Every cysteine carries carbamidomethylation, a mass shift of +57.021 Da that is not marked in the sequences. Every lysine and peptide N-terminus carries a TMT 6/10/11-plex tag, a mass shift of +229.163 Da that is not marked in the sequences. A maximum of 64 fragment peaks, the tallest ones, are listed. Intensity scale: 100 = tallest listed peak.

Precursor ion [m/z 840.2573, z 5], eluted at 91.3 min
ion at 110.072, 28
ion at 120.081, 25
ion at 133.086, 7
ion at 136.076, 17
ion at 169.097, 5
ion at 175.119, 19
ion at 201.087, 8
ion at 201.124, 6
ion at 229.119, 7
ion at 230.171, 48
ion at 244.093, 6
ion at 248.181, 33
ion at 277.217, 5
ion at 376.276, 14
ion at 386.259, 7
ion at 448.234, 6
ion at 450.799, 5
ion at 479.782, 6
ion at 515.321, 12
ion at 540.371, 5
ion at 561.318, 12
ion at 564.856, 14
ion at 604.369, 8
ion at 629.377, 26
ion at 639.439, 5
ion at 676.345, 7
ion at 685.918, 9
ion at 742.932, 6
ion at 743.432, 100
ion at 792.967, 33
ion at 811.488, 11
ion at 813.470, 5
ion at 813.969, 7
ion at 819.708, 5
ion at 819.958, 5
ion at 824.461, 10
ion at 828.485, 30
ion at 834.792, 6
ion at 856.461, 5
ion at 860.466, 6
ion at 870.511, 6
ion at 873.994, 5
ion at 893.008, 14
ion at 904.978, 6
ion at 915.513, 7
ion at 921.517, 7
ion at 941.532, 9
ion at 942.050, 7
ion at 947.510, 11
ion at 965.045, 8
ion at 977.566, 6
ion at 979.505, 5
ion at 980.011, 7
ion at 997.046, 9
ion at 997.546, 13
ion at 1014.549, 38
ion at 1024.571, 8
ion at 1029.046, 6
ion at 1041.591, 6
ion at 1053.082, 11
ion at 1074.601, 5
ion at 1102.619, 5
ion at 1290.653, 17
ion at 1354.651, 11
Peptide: EALKEVELDVAEGADIVM[Oxidation]VKPALSYM[Oxidation]DIICR, probability 99%
Modified residues: oxidation on M18 and oxidation on M26; Calculated mass: 4196.2391 Da; Error: +2.6 ppm; Explained intensity: 66%; Organism: Synechococcus elongatus
Explained peaks: 136.076 (imm(Y)) | 169.097 (int(PA)) | 175.119 (y1) | 201.087 (int(AE)) | 201.124 (int(LS)) | 229.119 (int(EV)) | 230.171 (tag ion) | 244.093 (int(GAD)) | 448.234 (y3) | 450.799 (b4²⁺) | 515.321 (b5²⁺) | 561.318 (y4) | 564.856 (b6²⁺) | 604.369 (int(M[Oxidation]VK)) | 629.377 (b7²⁺) | 639.439 (int(KPAL)) | 676.345 (y5) | 685.918 (b8²⁺) | 743.432 (b9²⁺) | 792.967 (b10²⁺) | 824.461 (y12-CH4SO²⁺) | 828.485 (b11²⁺) | 856.461 (y12²⁺) | 893.008 (b12²⁺) | 921.517 (b13²⁺) | 947.510 (y14-CH4SO²⁺) | 979.505 (y14²⁺) | 980.011 (y14²⁺+i) | 997.046 (y15-CH4SO²⁺) | 997.546 (y15-CH4SO²⁺+i) | 1014.549 (b15²⁺) | 1029.046 (y15²⁺) | 1290.653 (y11-CH4SO) | 1354.651 (y11)

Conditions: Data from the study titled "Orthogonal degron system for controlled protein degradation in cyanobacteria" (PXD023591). The sample was taken from Synechococcus elongatus PCC 7942 = FACHB-805. Recorded for this sample: strain: PCC 7942; method: TMT labelling, nanoLC-MS/MS Q Exactive HF-X, HCD DDA; mixed conditions: uninduced, 2 h induced, 4 h induced degron system (3 replicates each). Protease used: trypsin.